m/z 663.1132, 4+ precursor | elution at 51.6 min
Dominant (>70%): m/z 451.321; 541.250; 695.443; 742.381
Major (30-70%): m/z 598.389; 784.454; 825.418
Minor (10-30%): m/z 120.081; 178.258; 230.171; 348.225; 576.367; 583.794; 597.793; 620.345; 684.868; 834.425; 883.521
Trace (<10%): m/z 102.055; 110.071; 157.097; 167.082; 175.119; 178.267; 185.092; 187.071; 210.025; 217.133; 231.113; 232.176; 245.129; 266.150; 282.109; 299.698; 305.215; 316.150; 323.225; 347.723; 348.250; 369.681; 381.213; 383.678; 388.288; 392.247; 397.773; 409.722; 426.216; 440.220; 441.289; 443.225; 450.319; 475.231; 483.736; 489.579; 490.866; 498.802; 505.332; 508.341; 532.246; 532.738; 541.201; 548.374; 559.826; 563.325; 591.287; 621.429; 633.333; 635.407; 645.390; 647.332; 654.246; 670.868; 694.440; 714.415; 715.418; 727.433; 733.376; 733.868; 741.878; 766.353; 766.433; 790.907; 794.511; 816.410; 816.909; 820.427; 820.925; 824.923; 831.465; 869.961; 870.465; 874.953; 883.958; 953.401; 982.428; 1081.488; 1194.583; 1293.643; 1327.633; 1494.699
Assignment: (+304.21)-GK(+304.21)SDENEDPSVVGEFK(+304.21)
Posterior probability: 99%
Mods: a TMTpro tag on the N-terminus, a TMTpro tag on K2 and a TMTpro tag on K16
Elemental formula: C97[13C]21H188N22[15N]6O39
Theoretical neutral mass: 2648.4115 Da
Precursor mass error: +4.6 ppm
Explained intensity: 44%
Bond coverage: 14 of 15
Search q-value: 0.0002
Protein: Myoferlin (Myof, Q69ZN7)
Residues: 1493-1508
Taxon: Mus musculus
Stretches of unproven order: G1-K2
Ion assignments:
- 742.381: b8^2
- 451.321: y1
- 598.389: y2
- 825.418: b10-H2O^2
- 784.454: y4
- 834.425: b10^2
- 684.868: b7^2
- 620.345: b6^2
- 120.081: immonium F
- 883.521: y5
- 498.802: b4^2
- 305.215: cleaved tag
- 733.868: b8-NH3^2
- 167.082: int. PS-H2O
- 563.325: b5^2
- 874.953: b11-H2O^2
- 727.433: y3
- 299.698: y2^2
- 883.958: b11^2
- 157.097: int. VG
- 733.376: b8-H2O^2
- 790.907: b9^2
- 102.055: immonium E
- 187.071: int. GE
- 397.773: b2^2
- 441.289: b3^2
- 185.092: int. PS

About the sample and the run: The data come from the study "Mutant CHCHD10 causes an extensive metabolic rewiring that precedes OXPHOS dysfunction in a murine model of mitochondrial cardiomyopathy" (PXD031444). In terms of species, the sample is from Mus musculus. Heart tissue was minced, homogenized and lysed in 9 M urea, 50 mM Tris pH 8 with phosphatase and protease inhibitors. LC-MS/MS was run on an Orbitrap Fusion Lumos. The sample: material: heart. Protein cleavage by trypsin. How were the spectra acquired? On Orbitrap Fusion Lumos, using HCD.